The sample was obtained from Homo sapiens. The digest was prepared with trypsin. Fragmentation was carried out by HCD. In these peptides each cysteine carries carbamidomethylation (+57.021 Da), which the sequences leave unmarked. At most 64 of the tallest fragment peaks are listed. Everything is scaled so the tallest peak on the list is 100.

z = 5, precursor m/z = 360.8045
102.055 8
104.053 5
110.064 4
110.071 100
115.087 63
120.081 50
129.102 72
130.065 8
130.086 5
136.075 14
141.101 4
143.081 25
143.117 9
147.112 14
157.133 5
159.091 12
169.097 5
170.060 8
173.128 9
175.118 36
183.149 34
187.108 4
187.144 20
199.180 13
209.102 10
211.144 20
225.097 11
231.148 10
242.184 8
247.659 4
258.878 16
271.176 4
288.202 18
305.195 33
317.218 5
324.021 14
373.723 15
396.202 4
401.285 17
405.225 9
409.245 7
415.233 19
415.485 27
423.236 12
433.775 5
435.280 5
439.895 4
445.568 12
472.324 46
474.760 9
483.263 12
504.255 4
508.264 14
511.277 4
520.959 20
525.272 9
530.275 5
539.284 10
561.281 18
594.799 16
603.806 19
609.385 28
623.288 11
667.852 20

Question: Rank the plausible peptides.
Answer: AAPLLKEEMAHHALLR - secure, 99%

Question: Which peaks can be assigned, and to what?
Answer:
immonium E: 102.055
immonium M: 104.053
immonium H: 110.071
a2: 115.087
int(AP-28): 141.101
b2: 143.081
int(AP): 169.097
y1: 175.118
int(PL-28): 183.149
int(AH): 209.102
int(PL): 211.144
int(LK): 242.184
y2-17: 271.176
y2: 288.202
y5^2+: 305.195
y6^2+: 373.723
y3: 401.285
y7^2+: 409.245
y11^3+: 445.568
y4: 472.324
y8^2+: 474.760
y12^3+: 483.263
y13^3+: 520.959
y9-18^2+: 530.275
y9^2+: 539.284
y10-18^2+: 594.799
y10^2+: 603.806
y5: 609.385
y11^2+: 667.852

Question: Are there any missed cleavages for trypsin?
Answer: 1: after K6.